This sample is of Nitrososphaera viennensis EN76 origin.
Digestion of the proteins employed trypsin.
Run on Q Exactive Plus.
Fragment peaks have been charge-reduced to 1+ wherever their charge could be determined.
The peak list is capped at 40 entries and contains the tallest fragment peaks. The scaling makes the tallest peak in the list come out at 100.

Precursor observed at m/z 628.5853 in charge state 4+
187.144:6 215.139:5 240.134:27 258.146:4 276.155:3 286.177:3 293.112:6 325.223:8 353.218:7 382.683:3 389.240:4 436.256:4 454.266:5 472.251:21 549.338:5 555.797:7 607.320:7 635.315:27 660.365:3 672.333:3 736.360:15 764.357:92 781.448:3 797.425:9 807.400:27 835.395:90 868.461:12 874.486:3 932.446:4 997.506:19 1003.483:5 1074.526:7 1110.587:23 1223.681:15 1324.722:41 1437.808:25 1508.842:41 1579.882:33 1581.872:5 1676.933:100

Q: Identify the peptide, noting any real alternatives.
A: SREVYEAPAALTIIEAHRDLEK, 0.98

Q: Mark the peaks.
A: 1676.933 (y15), 764.357 (b6), 835.395 (b7), 1508.842 (y13), 1324.722 (y11), 1579.882 (y14), 807.400 (a7), 635.315 (b5), 240.134 (int(APA)), 1437.808 (y12), 1110.587 (y9), 472.251 (b4), 997.506 (y8), 736.360 (a6), 1223.681 (y10), 868.461 (y7), 797.425 (y6), 353.218 (int(PAAL)), 607.320 (a5), 1074.526 (b10), 555.797 (y9^2+), 187.144 (int(LT-CO)), 293.112 (int(YE)), 1003.483 (b9), 215.139 (int(LT)), 454.266 (int(PAALT)), 389.240 (y3), 932.446 (b8), 258.146 (y2-H2O), 660.365 (y5), 382.683 (b6^2+), 276.155 (y2), 874.486 (y16^2+), 286.177 (int(ALT))

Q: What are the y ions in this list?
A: y2, y3, y5, y6, y7, y8, y9, y10, y11, y12, y13, y14, y15 and y16.

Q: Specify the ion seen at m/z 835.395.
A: The ion observed at m/z 835.395 is b7. It represents the first 7 residues (SREVYEA), charge 1+.

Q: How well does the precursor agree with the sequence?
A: Compared with the calculated m/z (628.5855), the error amounts to -0.3 ppm.